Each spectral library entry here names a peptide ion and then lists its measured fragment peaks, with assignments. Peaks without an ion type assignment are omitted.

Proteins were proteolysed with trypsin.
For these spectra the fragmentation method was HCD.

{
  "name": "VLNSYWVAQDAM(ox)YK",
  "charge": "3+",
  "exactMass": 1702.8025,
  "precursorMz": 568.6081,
  "x": [159.091, 842.369, 185.164, 136.076, 778.372, 643.272, 129.103, 213.160, 771.333, 579.276, 310.176, 365.144, 754.307, 528.245, 147.113, 763.376, 746.351, 457.210, 464.250, 393.212, 707.336, 130.086, 350.149, 315.129, 941.436, 200.102],
  "h": [100, 72, 69, 67, 53, 48, 39, 31, 30, 29, 29, 27, 27, 26, 24, 18, 17, 16, 15, 15, 14, 13, 13, 12, 12, 12],
  "assignment": ["imm(W)", "y_7", "a_2", "imm(Y)", "y_7-64", "y_5", "y_1-18", "b_2", "y_6", "y_5-64", "y_2", "internal-NSY", "y_6-17", "y_4", "y_1", "b_6", "b_6-17", "y_3", "y_4-64", "y_3-64", "y_6-64", "y_1-17", "internal-YW", "internal-AQD", "y_8", "internal-AQ"]
}
Reliability: very strong, 99%

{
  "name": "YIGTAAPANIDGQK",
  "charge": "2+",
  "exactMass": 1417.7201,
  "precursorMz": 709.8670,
  "x": [249.159, 967.492, 842.435, 136.075, 1142.578, 913.473, 277.153, 984.513, 283.140, 511.251, 141.102, 169.097, 447.219, 332.191, 560.307, 301.148, 674.344, 396.223, 1125.545, 745.377, 147.112],
  "h": [100, 90, 80, 79, 35, 26, 22, 19, 15, 14, 13, 10, 9, 9, 8, 8, 8, 7, 6, 6, 6],
  "assignment": ["a_2", "y_10-17", "y_8", "imm(Y)", "y_12", "y_9", "b_2", "y_10", "internal-PAN", "internal-PANID", "internal-AP-28", "internal-AP", "y_4", "y_3", "y_5", "internal-GTAA", "b_7", "internal-PANI", "y_12-17", "b_8", "y_1"]
}
Reliability: very strong, 99%

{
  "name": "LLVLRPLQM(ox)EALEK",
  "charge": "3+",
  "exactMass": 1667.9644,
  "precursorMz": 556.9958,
  "x": [199.180, 227.175, 147.113, 129.102, 721.906, 689.904, 258.144, 130.086, 185.164, 276.155, 460.275, 369.260, 389.239, 213.159, 672.367, 1074.541, 640.369],
  "h": [100, 41, 27, 26, 21, 20, 17, 15, 14, 14, 11, 10, 8, 7, 6, 6, 6],
  "assignment": ["a_2", "b_2", "y_1", "y_1-18", "y_12^2", "y_12-64^2", "y_2-18", "y_1-17", "internal-LV-28", "y_2", "y_4", "internal-VLR", "y_3", "internal-LV", "y_11^2", "y_9", "y_11-64^2"]
}
Reliability: very strong, 99%

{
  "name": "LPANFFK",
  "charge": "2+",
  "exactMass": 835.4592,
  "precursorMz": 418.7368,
  "x": [86.097, 70.066, 120.081, 362.194, 129.102, 147.113, 84.081, 626.328, 283.139, 141.102, 430.208, 723.380, 130.086, 294.181, 183.149, 169.097, 555.291, 333.155, 186.087, 211.144, 441.248, 262.117],
  "h": [100, 59, 25, 21, 17, 13, 12, 11, 9, 9, 8, 8, 8, 7, 7, 7, 5, 5, 3, 3, 3, 2],
  "assignment": ["imm(L/I)", "imm(P)", "imm(F)", "y_6^2", "y_1-18", "y_1", "imm(K-17)", "y_5", "internal-PAN", "internal-PA-28", "internal-PANF", "y_6", "y_1-17", "y_2", "a_2", "internal-PA", "y_4", "internal-ANF", "internal-AN", "b_2", "y_3", "internal-NF"]
}
Reliability: very strong, 99%